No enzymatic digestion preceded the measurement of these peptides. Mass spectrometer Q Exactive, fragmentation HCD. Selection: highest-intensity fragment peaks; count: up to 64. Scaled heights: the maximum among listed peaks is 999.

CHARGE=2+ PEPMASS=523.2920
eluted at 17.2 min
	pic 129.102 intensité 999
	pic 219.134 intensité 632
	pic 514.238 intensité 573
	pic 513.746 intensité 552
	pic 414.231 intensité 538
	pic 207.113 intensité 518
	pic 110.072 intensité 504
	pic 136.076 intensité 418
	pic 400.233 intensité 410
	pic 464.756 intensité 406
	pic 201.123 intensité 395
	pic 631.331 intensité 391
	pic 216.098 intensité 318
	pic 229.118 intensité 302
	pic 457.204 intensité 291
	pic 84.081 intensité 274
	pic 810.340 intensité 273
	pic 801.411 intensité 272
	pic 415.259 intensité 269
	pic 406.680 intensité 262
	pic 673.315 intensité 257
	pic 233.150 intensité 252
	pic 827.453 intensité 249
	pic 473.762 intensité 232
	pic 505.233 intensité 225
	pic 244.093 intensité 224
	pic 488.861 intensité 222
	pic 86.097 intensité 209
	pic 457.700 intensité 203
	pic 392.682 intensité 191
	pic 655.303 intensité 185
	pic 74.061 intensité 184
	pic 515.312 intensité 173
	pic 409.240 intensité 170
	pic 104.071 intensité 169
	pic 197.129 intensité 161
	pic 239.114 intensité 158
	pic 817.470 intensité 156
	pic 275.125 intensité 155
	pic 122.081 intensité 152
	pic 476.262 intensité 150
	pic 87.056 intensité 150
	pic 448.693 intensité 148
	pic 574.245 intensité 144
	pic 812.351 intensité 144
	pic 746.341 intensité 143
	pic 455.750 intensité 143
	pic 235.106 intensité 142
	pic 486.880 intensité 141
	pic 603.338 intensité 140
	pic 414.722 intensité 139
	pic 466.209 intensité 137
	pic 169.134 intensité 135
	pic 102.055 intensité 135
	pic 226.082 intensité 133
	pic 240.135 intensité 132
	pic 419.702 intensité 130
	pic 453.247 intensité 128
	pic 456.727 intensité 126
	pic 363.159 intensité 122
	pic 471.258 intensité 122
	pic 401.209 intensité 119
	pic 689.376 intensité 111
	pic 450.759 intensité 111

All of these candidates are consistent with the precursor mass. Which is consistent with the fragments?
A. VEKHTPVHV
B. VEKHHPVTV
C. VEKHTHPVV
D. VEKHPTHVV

B
Matched b and y ions by option: 6 for A, 11 for B, 6 for C and 6 for D.

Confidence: near certain, 99%
Ion assignments: 74.061 = immonium T, 84.081 = immonium K-17, 102.055 = immonium E, 110.072 = immonium H, 201.123 = a2, 219.134 = y2, 229.118 = b2, 400.233 = y7-18^2, 409.240 = y7^2, 414.231 = b7^2, 415.259 = y4, 455.750 = b8-18^2, 464.756 = b8^2, 473.762 = y8^2, 476.262 = b4-18, 603.338 = a5, 631.331 = b5, 689.376 = y6, 817.470 = y7, 827.453 = b7